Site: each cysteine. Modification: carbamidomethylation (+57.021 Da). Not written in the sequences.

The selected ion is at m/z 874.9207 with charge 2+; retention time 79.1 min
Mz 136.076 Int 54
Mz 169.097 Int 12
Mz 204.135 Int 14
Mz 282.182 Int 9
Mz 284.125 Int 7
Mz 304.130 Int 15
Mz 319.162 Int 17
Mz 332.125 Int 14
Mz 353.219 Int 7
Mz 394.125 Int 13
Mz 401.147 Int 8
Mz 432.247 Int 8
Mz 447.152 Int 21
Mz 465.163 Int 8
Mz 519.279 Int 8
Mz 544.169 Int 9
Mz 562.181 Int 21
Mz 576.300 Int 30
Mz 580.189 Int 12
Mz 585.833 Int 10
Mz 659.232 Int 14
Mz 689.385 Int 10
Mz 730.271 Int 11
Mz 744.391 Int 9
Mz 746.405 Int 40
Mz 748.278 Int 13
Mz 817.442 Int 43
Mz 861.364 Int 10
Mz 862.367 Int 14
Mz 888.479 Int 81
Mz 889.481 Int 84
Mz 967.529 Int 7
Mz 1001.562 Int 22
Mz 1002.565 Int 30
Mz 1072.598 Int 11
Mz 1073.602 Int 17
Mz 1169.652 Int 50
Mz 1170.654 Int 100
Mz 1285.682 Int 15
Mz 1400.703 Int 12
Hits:
#1 EGYDDPAIAAGLGSIDGK (99%)
PTMs: none
Molecular formula: C75H117N19O29
Monoisotopic mass: 1747.8265 Da
Precursor mass error: +0.2 ppm
Bond coverage: 13 of 17
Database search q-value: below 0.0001
Neutral mass: 1747.827 Da
Explained peaks: 204.14: y2, 319.16: y3, 432.25: y4, 519.28: y5, 576.30: y6, 689.39: y7, 746.41: y8, 817.44: y9, 888.48: y10, 1001.56: y11, 1072.60: y12, 1169.65: y13, 465.16: b4, 580.19: b5, 748.28: b7, 861.36: b8, 332.13: b3-H2O, 447.15: b4-H2O, 562.18: b5-H2O, 659.23: b6-H2O, 730.27: b7-H2O, 169.10: internal PA, 282.18: internal PAI, 284.13: internal DPA, 353.22: internal PAIA, 394.13: internal YDD, 136.08: imm. Y, 889.48: y10 M+1

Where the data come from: This sample is of Lathyrus oleraceus origin. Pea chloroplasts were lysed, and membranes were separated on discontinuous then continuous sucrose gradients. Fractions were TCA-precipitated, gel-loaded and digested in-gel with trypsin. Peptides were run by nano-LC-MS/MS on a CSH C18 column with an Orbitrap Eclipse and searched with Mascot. The enzyme used for digestion was trypsin. Data were collected on Orbitrap Eclipse.